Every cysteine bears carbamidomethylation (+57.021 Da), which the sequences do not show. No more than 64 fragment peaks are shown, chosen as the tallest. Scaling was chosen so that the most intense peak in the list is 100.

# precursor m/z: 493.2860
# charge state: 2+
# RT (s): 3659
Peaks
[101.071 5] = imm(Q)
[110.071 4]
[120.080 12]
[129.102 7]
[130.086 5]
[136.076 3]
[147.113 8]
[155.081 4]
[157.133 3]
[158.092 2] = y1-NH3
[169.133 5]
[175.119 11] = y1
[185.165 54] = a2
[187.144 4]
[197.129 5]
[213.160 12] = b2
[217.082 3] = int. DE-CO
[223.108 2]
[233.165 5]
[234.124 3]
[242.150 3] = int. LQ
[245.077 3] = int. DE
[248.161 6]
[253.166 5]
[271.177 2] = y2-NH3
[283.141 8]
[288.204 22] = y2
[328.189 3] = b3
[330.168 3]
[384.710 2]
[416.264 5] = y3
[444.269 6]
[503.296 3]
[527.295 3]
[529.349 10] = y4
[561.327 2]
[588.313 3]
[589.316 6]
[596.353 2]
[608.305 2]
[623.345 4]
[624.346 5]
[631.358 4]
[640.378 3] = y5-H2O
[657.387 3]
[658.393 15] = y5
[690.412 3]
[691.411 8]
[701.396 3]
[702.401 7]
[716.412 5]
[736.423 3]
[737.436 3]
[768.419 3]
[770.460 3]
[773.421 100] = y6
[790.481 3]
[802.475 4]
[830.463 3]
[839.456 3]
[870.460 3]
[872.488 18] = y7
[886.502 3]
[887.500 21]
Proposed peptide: LVDELQLR [0.99]
Modified residues: none; Chemical formula: C43H76N12O14; Theoretical neutral mass: 984.5604 Da; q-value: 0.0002; Protein: Rod outer segment membrane protein 1 (ROM1, Q03395); Organism: Homo sapiens

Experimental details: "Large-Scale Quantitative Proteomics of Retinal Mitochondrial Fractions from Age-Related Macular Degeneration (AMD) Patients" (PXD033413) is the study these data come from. The sample under study is from Homo sapiens. Conditions of this sample: material: retinal pigment epithelium, organelle-enriched fraction; clinical group: no AMD (Minnesota Grading System stage 1). Cleaved with trypsin. Instrument for these spectra: Orbitrap Fusion Lumos.